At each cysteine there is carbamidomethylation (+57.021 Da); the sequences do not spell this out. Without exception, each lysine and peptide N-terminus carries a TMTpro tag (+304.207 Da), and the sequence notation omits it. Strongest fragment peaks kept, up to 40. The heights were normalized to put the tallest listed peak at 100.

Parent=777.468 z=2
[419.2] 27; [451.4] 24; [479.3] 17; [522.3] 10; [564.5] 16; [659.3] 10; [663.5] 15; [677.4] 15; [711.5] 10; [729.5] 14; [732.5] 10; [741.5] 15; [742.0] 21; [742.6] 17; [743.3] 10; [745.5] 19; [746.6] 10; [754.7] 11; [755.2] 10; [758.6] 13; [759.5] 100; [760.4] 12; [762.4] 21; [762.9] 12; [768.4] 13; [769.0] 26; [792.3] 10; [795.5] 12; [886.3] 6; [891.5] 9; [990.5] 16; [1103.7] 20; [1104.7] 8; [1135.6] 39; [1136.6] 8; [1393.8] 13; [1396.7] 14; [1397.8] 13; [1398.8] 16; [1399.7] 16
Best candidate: NPFNNVIK
Estimated confidence: confident, 99%
Also possible: nothing close
Modified residues: only the fixed ones | Formula: C59[13C]14H118N14[15N]4O18 | Cleavages seen: 3 of 7 | Source protein: Chaperone protein DnaK (dnaK, A0A291QBS4) | Protein's organism: Streptomyces formicae | Precursor neutral mass: 1552.921 Da
Annotation: 419.2 b1, 451.4 y1, 564.5 y2, 663.5 y3 or b3, 759.5 b4-H2O or y4-H2O, 768.4 precursor-H2O++, 891.5 b5 or y5, 990.5 b6, 1103.7 b7, 1104.7 b7 isotope, 1135.6 y7, 1136.6 y7 isotope

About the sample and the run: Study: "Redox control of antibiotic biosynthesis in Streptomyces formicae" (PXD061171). The sample analysed here came from Streptomyces formicae. Sample conditions: material: whole-cell biomass; medium: SFM agar; time: 5 days growth. Enzyme: trypsin. Recorded with CID fragmentation (instrument: Orbitrap Eclipse). Fragment m/z values are accurate only to about 0.5.